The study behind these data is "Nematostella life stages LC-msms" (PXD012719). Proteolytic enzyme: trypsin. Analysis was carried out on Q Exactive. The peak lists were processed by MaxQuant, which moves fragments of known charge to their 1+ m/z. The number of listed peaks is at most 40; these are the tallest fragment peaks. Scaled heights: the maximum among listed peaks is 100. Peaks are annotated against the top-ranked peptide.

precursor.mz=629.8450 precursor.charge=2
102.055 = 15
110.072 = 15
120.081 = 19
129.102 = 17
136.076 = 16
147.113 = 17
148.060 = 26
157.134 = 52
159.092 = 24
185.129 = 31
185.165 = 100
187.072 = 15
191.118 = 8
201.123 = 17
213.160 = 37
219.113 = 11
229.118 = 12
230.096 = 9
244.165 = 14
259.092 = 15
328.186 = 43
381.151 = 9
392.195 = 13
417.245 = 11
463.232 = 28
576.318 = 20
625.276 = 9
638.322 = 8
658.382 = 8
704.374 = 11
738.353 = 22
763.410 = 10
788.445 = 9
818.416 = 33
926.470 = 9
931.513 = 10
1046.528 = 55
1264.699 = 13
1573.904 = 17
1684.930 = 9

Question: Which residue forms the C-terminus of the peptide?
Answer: K, lysine.

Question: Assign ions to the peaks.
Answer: 147.113 is y1 +K; 392.195 is y3 +NM; 463.232 is y4 +A; 576.318 is y5 +I; 704.374 is y6 +Q; 818.416 is y7 +N; 1046.528 is y9 +DL; 213.160 is b2 +VL; 328.186 is b3 +D; 129.102 is y1-H2O; 185.165 is a2; 157.134 is internal IA-CO; 185.129 is internal IA; 201.123 is internal LD-CO; 229.118 is internal LD

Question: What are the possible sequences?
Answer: VLDLNQIANMK (confident, 99%)